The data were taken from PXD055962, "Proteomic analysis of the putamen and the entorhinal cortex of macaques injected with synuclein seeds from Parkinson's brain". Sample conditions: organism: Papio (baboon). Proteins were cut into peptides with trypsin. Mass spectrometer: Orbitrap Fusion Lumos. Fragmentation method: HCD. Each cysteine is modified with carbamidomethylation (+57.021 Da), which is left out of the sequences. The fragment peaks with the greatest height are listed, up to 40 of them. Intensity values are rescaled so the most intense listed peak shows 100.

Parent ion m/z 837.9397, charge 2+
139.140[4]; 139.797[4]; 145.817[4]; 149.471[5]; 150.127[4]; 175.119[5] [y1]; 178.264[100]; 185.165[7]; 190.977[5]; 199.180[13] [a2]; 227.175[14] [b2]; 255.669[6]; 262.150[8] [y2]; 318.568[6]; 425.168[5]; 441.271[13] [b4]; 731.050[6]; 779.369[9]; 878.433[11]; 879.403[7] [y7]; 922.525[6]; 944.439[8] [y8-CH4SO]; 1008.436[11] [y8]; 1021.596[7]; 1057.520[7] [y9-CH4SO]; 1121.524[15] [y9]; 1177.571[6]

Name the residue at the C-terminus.
Arginine, symbol R.

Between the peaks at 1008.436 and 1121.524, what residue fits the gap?
For a gap of 113.088, the match is leucine or isoleucine (L/I), with residue mass 113.084.

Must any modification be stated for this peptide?
Yep: oxidation on M11.

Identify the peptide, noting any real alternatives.
ILVDILENQLM[Oxidation]DSR
Probability correct: 99%
Could also be: none